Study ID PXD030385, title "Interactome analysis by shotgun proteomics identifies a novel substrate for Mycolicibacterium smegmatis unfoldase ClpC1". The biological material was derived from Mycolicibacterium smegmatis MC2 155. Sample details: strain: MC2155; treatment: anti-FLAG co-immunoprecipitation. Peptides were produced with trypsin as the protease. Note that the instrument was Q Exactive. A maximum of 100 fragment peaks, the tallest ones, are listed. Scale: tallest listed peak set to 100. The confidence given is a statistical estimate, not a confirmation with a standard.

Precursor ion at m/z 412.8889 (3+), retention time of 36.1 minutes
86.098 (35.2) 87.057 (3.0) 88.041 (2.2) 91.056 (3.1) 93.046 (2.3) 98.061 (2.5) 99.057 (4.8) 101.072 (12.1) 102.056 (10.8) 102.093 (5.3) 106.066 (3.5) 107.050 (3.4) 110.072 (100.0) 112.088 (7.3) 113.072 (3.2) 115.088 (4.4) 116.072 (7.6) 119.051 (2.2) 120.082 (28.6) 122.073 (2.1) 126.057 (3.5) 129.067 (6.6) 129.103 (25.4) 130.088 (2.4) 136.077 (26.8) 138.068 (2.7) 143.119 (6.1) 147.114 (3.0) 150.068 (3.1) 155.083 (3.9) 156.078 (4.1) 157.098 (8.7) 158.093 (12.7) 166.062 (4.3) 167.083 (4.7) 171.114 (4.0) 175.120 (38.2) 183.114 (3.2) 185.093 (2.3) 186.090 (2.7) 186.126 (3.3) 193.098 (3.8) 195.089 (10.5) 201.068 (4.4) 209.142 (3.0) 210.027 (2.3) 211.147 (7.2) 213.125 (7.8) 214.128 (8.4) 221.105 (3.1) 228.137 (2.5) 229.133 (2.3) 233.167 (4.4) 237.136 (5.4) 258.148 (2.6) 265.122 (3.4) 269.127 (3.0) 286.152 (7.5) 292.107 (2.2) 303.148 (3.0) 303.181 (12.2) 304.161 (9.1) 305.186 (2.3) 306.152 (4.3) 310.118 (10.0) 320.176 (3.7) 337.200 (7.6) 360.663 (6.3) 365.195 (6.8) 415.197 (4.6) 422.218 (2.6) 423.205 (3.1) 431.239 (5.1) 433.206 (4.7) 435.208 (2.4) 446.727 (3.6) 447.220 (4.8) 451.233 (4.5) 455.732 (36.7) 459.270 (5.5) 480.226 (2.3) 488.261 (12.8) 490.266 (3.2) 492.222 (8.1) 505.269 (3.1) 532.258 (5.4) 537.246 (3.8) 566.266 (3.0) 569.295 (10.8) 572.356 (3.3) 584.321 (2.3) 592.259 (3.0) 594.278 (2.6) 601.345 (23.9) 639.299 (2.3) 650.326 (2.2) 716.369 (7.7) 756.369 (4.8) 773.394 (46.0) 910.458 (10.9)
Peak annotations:
86.098  Imm-L/I
88.041  Imm-D
101.072  Imm-Q
110.072  Imm-H
112.088  Imm-R-NH3
129.067  int GA
129.103  a2
143.119  int AV-CO
157.098  b2
158.093  y1-NH3
171.114  int AV
175.120  y1
186.090  int GQ
195.089  int HG
209.142  int VH-CO
228.137  b3
229.133  y2-NH3
237.136  int VH
286.152  y3-NH3
303.181  y3
310.118  int HGD
365.195  int GAVH
423.205  int HGDL
431.239  y4
446.727  y9-H2O++
447.220  y9-NH3++
455.732  y9++
488.261  y5
505.269  y10++
569.295  y12++
584.321  y6-NH3
601.345  y6
716.369  y7
756.369  y8-NH3
773.394  y8
910.458  y9
Top candidate: VGAVHGDLGQGAR
Certainty: high
Could also be: -
Mods: none
Chemical formula: C51H85N19O17
Calculated mass: 1235.6371 Da
Share of listed intensity explained: 62%
Backbone bonds with an ion: 11 of 12
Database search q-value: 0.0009
Precursor neutral mass: 1235.645 Da
Stretches of unproven order: G11-A12